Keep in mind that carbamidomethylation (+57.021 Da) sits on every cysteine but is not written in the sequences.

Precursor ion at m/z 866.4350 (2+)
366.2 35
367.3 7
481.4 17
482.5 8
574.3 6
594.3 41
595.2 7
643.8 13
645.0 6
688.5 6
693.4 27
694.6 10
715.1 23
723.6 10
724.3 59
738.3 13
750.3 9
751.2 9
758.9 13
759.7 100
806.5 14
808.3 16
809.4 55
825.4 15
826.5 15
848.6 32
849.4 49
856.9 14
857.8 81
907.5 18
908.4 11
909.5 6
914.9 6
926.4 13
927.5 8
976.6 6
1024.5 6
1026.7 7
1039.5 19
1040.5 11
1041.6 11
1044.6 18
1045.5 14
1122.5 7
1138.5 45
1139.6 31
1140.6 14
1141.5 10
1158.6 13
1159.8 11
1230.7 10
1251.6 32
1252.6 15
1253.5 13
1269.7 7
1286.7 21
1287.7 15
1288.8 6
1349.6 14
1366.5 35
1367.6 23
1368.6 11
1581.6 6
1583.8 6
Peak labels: 366.2 (y3 +SQK[Label:2H(4)]); 481.4 (y4 +D); 594.3 (y5 +L); 693.4 (y6 +V); 806.5 (y7 +L); 907.5 (y8 +T); 1044.6 (y9 +H); 1158.6 (y10 +N); 1286.7 (y12 +GA); 643.8 (y12(2+)); 724.3 (y13(2+) +C); 759.7 (y14(2+) +A); 574.3 (b6); 825.4 (b8 +NH); 926.4 (b9 +T); 1039.5 (b10 +L); 1138.5 (b11 +V); 1251.6 (b12 +L); 1366.5 (b13 +D); 1581.6 (b15 +SQ); 1026.7 (y9-H2O); 1269.7 (y12-NH3); 808.3 (b8-NH3); 1349.6 (b13-NH3); 857.8 (prec-H2O(2+)); 367.3 (y3 iso1); 595.2 (y5 iso1); 694.6 (y6 iso1); 908.4 (y8 iso1); 927.5 (b9 iso1); 1040.5 (b10 iso1); 1045.5 (y9 iso1); 1139.6 (b11 iso1); 1159.8 (y10 iso1); 1252.6 (b12 iso1); 1287.7 (y12 iso1); 1367.6 (b13 iso1)
Putative peptide: DVACGANHTLVLDSQK[Label:2H(4)], probability 99%
Mods: a SILAC label on K16 | Calculated mass: 1730.8559 Da | Error: -0.3 ppm | Explained intensity: 69% | From protein: Protein RCC2 (RCC2, Q9P258) | Order not fixed by the main ion series: D1-V2, G5-A6, S14-Q15

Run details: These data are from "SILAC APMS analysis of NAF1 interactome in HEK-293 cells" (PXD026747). Sample: Homo sapiens. The sample: strain: Flp-In T-REx 293; material: cells; time: 3 h induction. Digestion was done with trypsin. Instrument = LTQ Orbitrap Elite. MS2 resolution: low (0.5 m/z tolerance).